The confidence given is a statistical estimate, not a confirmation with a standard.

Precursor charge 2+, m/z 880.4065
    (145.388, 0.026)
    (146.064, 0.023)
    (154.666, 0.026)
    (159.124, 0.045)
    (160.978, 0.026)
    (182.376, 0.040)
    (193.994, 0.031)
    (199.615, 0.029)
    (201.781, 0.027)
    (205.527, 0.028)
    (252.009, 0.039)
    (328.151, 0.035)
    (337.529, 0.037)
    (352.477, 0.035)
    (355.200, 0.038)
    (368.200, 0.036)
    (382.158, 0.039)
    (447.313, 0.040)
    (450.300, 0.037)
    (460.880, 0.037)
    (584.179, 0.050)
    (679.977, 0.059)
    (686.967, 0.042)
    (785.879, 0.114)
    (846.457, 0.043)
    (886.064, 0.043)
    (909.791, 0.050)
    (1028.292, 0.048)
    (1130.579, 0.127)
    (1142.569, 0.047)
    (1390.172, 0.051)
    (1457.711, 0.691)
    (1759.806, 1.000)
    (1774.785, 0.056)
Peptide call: (ac)-MEPETPEKVDSAQEK 0.60 or other 0.40
Neutral mass: 1758.798 Da
Ions assigned: [(146.064, "a1"), (328.151, "int PET"), (355.200, "int PEK"), (1130.579, "y10"), (1457.711, "y13"), (1759.806, "precursor")]

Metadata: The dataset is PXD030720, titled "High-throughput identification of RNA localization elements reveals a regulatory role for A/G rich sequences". Sample: Mus musculus. Cleavage enzyme: trypsin. Measured on Q Exactive HF. Fragment peaks have been charge-reduced to 1+ wherever their charge could be determined.